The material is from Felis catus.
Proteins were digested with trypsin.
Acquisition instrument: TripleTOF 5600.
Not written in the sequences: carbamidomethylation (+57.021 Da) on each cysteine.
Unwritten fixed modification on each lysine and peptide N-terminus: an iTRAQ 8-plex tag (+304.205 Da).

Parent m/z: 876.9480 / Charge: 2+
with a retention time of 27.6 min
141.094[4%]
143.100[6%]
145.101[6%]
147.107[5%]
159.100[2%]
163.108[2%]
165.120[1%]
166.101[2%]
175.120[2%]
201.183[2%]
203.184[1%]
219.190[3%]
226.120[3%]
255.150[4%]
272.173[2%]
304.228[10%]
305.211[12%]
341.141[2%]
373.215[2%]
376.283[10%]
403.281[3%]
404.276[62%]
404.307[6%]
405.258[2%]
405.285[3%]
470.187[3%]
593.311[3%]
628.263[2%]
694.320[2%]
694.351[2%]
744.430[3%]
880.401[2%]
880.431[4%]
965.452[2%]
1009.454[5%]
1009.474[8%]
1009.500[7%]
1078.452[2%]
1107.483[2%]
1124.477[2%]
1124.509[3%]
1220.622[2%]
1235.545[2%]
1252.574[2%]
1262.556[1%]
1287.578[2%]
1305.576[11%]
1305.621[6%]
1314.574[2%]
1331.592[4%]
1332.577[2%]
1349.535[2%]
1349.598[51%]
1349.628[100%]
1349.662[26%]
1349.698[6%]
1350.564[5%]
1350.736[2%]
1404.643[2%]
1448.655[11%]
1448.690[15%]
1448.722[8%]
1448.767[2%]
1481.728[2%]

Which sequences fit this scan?
VPQDEWTGYTPR (99%)

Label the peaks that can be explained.
175.120: y1
255.150: y2-NH3
272.173: y2
373.215: y3
376.283: a1
404.276: b1
470.187: int(PQDE)
593.311: y5
694.351: y6
744.430: b4
880.431: y7
1009.474: y8
1107.483: y9-NH3
1124.509: y9
1235.545: y10-NH3
1252.574: y10
1331.592: y11-H2O
1332.577: y11-NH3
1349.598: y11
1481.728: b10

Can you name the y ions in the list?
y1, y2, y3, y5, y6, y7, y8, y9, y10 and y11.